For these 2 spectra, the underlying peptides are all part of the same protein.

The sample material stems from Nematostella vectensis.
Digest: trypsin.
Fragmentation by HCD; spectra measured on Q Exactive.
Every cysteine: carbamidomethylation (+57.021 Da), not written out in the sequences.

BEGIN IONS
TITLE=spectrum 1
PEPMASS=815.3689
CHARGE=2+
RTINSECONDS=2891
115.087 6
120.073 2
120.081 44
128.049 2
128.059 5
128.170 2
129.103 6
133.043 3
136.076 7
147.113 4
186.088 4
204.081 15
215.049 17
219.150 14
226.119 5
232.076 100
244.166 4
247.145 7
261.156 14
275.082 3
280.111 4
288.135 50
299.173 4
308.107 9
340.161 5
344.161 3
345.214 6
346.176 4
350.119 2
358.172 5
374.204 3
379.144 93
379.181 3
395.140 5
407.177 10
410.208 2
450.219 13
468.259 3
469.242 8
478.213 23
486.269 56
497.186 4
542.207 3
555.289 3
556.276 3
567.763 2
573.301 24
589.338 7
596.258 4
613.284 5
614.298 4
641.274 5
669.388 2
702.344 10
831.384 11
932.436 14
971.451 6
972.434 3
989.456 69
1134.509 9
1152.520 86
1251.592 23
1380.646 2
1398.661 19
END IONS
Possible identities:
1. ACFVYGTEESPQNK (prob. 99%)
Peak identities: y1 147.113; y2 261.156; y4 486.269; y5 573.301; y6 702.344; y7 831.384; y8 932.436; y9 989.456; y10 1152.520; y11 1251.592; y12 1398.661; b2 232.076; b3 379.144; b4 478.213; b5 641.274; y1-H2O 129.103; y4-H2O 468.259; y4-NH3 469.242; y5-H2O 555.289; y5-NH3 556.276; y9-H2O 971.451; y9-NH3 972.434; y10-H2O 1134.509; y10-H2O^2+ 567.763; y12-H2O 1380.646; a2 204.081; a4 450.219; a5 613.284; int FV-CO 219.150; int PQ 226.119; int FV 247.145; int CF-CO 280.111; int CF 308.107; int PQN 340.161; int CFV 407.177; int FVY 410.208; imm. F 120.081; imm. C(cam) 133.043; imm. Y 136.076

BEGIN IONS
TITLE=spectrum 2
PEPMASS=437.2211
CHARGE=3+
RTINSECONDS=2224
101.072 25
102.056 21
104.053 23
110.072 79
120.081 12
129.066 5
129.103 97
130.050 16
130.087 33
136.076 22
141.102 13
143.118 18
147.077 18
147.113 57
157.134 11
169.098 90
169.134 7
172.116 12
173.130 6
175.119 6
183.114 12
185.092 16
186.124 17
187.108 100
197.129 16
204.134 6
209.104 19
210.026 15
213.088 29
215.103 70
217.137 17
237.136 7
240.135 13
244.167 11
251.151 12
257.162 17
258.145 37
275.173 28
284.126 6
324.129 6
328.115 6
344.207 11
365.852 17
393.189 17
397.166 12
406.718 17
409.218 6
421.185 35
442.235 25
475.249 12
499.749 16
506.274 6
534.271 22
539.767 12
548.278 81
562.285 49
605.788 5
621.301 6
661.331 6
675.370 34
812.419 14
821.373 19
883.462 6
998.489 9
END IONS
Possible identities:
1. VDPDAHLSAEQK (prob. 99%)
Peak identities: y1 147.113; y2 275.173; y4 475.249; y5 562.285; y6 675.370; y7 812.419; y7^2+ 406.718; y8 883.462; y8^2+ 442.235; y9 998.489; y9^2+ 499.749; y10^2+ 548.278; y10^3+ 365.852; y11^2+ 605.788; b2 215.103; y1-H2O 129.103; y1-NH3 130.087; y2-H2O 257.162; y2-NH3 258.145; y10-NH3^2+ 539.767; a2 187.108; int DP-CO 185.092; int AH 209.104; int DP 213.088; int HL 251.151; int PDA 284.126; int DAH 324.129; int DPD 328.115; int AHLS 409.218; int PDAH 421.185; int PDAHL 534.271; int PDAHLS 621.301; imm. Q 101.072; imm. E 102.056; imm. H 110.072

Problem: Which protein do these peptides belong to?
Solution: Failed axon connections homolog (NEMVEDRAFT_v1g98829, A7RZI7).

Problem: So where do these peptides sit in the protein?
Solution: VDPDAHLSAEQK (74-85), ACFVYGTEESPQNK (193-206).

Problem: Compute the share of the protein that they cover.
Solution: covered=26; length=230 residues; coverage=11%